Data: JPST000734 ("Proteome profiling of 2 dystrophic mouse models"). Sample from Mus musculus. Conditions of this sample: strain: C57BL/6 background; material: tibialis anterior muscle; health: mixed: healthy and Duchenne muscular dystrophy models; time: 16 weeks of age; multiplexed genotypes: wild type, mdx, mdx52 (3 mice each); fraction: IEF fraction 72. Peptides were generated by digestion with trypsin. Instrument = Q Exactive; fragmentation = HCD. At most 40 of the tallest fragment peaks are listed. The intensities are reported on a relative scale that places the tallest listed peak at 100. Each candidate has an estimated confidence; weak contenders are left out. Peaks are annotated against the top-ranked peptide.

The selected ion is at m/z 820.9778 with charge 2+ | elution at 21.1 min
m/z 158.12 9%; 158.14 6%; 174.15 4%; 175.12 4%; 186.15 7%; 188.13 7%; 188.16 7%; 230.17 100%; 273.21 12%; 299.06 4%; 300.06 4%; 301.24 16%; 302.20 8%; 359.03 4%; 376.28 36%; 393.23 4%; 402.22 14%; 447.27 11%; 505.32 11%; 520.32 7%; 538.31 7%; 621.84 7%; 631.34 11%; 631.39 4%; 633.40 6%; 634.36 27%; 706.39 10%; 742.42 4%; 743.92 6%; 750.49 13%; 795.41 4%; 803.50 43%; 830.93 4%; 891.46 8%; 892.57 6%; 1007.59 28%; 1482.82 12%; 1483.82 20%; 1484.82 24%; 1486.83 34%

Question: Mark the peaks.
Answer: cleaved tag 230.17 | y1 376.28 | b1 393.23 | y2 505.32 | y3 634.36 | b2 750.49 | y6 891.46 | b4 892.57 | b5 1007.59

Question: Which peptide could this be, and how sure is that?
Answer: [+229.1629]-YK[+229.1629]AADEEK[+229.1629] - near certain

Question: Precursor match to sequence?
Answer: +1.3 ppm, based on a calculated m/z of 820.9768.

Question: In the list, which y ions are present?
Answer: y1, y2, y3 and y6.

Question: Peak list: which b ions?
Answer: b1, b2, b4 and b5.